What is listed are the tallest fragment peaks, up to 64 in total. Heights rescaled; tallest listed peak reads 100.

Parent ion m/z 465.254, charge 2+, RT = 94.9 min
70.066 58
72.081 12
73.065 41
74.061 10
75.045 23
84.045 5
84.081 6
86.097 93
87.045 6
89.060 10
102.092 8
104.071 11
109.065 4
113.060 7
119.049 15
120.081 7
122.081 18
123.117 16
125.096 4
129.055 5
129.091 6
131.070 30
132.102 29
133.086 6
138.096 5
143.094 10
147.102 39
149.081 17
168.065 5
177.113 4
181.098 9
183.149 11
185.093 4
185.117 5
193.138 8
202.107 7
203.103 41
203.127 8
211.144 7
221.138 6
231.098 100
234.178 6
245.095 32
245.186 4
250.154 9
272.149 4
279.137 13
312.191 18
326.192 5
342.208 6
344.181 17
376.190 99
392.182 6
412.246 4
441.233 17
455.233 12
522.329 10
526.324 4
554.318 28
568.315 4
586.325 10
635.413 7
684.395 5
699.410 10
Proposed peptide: TEIPLPM(+15.99)L
Probability: 99%
Modified residues: oxidation on M7 | Calculated mass: 928.4940 Da | Matched intensity: 60% | Backbone bonds with an ion: 6 of 7 | Species: Homo sapiens | Measured neutral mass: 928.493 Da
Interpreted peaks: 70.066 [Imm-P], 74.061 [a1], 84.045 [Imm-E-H2O], 86.097 [Imm-L/I], 132.102 [y1], 183.149 [internal IP-CO], 203.103 [a2], 211.144 [internal IP], 231.098 [b2], 245.095 [internal PM(+15.99)], 279.137 [y2], 312.191 [y3-CH4SO], 344.181 [b3], 376.190 [y3], 441.233 [b4], 455.233 [internal PLPM(+15.99)], 522.329 [y5-CH4SO], 526.324 [a5], 554.318 [b5], 586.325 [y5], 635.413 [y6-CH4SO], 699.410 [y6]

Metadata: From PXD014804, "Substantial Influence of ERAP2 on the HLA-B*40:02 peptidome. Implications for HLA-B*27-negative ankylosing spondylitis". Sampled organism(s): Homo sapiens. Sample details: strain: HMy2.C1R transfected with HLA-B*40:02; material: B lymphoblastoid cells; extract: HLA class I-bound peptides (W6/32 immunoaffinity, acid elution). A protease was not used on the sample before the peptides were measured. Acquired on Q Exactive with HCD.